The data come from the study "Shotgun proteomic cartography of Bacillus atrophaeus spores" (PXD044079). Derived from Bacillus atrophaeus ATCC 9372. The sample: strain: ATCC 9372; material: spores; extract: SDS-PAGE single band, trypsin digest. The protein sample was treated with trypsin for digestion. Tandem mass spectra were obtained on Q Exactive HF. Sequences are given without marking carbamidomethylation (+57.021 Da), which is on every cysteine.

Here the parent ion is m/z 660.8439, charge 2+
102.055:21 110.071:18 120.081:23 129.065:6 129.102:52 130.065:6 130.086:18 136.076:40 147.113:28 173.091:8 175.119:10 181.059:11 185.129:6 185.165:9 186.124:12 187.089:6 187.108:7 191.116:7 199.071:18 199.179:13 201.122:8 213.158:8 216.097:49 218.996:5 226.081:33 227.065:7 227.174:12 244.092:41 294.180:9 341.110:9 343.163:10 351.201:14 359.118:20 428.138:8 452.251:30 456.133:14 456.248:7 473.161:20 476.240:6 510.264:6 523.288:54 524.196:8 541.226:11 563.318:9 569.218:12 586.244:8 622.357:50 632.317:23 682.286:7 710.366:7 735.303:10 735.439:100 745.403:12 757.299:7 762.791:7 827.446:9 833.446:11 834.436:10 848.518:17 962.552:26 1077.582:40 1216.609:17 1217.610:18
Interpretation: NEDNILVATGFK, probability 99%
Elemental formula: C58H93N15O20; Monoisotopic mass: 1319.6721 Da; Precursor mass error: +0.8 ppm; Share of listed intensity explained: 68%; Bond coverage: 10 of 11; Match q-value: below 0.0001; Protein: Rieske [2Fe-2S] oxygenase (BATR1942_02845, A0ABM5LUR7); Position in protein: 352-363; Species: Bacillus atrophaeus; Measured neutral mass: 1319.673 Da; Residues whose order the peaks leave open: N1-E2
Ion assignments: immonium E 102.055, immonium F 120.081, y1-H2O 129.102, y1-NH3 130.086, y1 147.113, int(AT) 173.091, int(LV-CO) 185.165, int(IL-CO) 199.179, int(LV) 213.158, a2 216.097, b2-H2O 226.081, b2-NH3 227.065, int(IL) 227.174, b2 244.092, y2 294.180, b3-H2O 341.110, int(DNI) 343.163, y3 351.201, b3 359.118, y4 452.251, b4-NH3 456.133, b4 473.161, y5 523.288, b5-NH3 569.218, b5 586.244, y6 622.357, y7 735.439, y8 848.518, y9 962.552, y10 1077.582